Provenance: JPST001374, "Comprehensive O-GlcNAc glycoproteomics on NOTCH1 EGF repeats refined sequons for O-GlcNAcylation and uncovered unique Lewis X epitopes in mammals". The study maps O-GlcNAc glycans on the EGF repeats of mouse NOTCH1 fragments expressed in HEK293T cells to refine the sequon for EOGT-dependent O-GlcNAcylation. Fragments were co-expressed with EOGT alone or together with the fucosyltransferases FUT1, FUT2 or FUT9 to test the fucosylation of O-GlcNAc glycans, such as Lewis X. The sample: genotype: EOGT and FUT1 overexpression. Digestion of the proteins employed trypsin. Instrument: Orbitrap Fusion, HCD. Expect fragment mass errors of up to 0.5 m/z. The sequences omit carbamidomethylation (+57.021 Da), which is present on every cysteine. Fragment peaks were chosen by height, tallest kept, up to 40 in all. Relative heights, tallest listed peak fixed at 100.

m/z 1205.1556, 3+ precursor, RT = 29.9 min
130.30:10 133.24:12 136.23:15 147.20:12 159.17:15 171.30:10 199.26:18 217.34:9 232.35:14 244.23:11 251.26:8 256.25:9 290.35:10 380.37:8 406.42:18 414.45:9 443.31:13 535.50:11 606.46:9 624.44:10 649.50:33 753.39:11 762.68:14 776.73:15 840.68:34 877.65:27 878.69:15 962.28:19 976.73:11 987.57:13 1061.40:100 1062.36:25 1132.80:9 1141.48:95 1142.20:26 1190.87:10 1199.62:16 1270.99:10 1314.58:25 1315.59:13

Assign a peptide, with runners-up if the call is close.
ESEDYESFSCVCPTGWQGQTCEVDINECVK [99%]

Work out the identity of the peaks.
y1-NH3 = 130.30 | Imm-Y = 136.23 | y1 = 147.20 | Imm-W = 159.17 | b2-H2O = 199.26 | b2 = 217.34 | y3 = 406.42 | b4-H2O = 443.31 | y4 = 535.50 | b5-H2O = 606.46 | b5 = 624.44 | y5 = 649.50 | b6 = 753.39 | y6 = 762.68 | y13 2+ = 776.73 | b7 or y14 2+ = 840.68 | y7 = 877.65 | y7 isotope = 878.69 | y16 2+ = 962.28 | y8 = 976.73 | b8 = 987.57 | y18 2+ = 1061.40 | y19 2+ = 1141.48 | y20 2+ = 1190.87 | precursor-H2O 3+ = 1199.62 | y21 2+ = 1270.99